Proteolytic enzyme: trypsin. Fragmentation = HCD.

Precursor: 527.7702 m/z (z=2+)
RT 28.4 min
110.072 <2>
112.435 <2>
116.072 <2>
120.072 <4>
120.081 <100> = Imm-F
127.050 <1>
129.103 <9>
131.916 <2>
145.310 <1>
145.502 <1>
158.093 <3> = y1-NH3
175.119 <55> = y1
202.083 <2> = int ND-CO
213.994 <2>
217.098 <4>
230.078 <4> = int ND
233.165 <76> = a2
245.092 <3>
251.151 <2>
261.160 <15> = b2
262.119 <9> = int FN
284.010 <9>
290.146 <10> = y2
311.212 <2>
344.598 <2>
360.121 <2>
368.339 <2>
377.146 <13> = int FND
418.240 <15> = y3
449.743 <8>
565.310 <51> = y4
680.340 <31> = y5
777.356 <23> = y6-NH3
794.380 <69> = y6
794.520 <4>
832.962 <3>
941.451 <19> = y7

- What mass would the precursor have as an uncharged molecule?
  Multiplying (m/z − 1.00728) by 2 gives a neutral mass of 1053.526 Da.

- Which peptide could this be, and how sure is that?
  IFNDFKDR
Reliability: very high, 99%

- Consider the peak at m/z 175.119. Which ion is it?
  The ion y1 accounts for m/z 175.119: the last residue (R), charge 1+.